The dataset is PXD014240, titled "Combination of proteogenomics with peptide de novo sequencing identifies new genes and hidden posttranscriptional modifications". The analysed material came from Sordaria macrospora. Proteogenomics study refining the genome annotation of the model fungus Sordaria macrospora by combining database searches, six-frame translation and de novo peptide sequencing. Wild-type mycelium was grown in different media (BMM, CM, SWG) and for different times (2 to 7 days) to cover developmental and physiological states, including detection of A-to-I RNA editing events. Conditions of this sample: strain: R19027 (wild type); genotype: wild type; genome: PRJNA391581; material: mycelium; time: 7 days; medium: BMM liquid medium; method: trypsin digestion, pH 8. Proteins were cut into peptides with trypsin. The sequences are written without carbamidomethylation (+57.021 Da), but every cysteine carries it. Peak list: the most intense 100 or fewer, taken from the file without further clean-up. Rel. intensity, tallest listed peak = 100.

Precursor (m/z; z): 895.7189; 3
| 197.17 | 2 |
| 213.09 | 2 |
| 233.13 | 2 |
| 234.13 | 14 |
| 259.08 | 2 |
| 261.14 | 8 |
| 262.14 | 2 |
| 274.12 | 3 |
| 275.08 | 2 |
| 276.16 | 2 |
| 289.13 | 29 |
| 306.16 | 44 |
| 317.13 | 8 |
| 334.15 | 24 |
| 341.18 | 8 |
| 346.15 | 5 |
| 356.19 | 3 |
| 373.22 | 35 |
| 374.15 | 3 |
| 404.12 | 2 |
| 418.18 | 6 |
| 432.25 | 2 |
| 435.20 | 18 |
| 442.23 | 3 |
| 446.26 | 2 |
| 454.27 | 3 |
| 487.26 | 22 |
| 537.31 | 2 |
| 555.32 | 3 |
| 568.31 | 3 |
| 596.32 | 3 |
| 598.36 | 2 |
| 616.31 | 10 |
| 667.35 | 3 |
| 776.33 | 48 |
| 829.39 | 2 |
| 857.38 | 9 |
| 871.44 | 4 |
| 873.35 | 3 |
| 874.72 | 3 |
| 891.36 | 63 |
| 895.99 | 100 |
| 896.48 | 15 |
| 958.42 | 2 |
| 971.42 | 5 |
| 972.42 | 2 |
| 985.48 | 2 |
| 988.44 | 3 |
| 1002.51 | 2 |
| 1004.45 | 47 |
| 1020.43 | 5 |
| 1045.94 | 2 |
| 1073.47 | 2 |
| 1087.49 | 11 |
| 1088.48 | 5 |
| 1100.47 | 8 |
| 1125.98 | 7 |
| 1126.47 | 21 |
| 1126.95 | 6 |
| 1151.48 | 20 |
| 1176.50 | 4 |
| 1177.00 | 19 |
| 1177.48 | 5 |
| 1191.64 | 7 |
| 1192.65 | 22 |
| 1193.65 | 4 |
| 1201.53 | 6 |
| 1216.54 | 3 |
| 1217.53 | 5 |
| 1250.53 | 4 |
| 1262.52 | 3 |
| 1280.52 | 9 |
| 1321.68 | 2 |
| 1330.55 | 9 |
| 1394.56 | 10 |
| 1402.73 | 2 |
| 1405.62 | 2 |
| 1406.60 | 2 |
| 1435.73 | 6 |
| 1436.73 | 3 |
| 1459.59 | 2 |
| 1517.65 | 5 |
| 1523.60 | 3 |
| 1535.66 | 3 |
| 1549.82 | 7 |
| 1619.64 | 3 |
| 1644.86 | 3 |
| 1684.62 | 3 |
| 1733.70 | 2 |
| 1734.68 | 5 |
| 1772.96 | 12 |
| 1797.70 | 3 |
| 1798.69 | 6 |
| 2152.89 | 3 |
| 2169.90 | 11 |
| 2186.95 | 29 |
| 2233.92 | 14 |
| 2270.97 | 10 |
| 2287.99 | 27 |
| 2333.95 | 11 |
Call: WFTPDKLNCENEM(ox)LDCENPTR 99%
Calculated monoisotopic mass: 2684.1305 Da
Precursor mass error: +1.6 ppm
Cleavages seen: 15 of 20
Observed mass: 2684.135 Da
Fragment ions: y2 = 276.16; y3 = 373.22; y4 = 487.26; y5 = 616.31; y6 = 776.33; y7 = 891.36; y8 = 1004.45; y9 = 1151.48; y10 = 1280.52; y11 = 1394.56; y12 = 1523.60; y14 = 1797.70; y18^2 = 1125.98; y19^2 = 1176.50; b2 = 334.15; b3 = 435.20; b8 = 1002.51; b11 = 1405.62; y3-NH3 = 356.19; y7-H2O = 873.35; y9-CH4SO = 1087.49; y10-H2O = 1262.52; y13-CH4SO = 1619.64; y18-CH4SO = 2186.95; y18-NH3 = 2233.92; y19-CH4SO = 2287.99; y19-H2O = 2333.95; b7-NH3 = 871.44; b8-NH3 = 985.48; b12-NH3 = 1517.65; a2 = 306.16; PD internal = 213.09; NC internal = 275.08; PDK internal = 341.18; NCE internal = 404.12; TPDK internal = 442.23; PDKL internal = 454.27; y9-CH4SO M+1 = 1088.48; y14 M+1 = 1798.69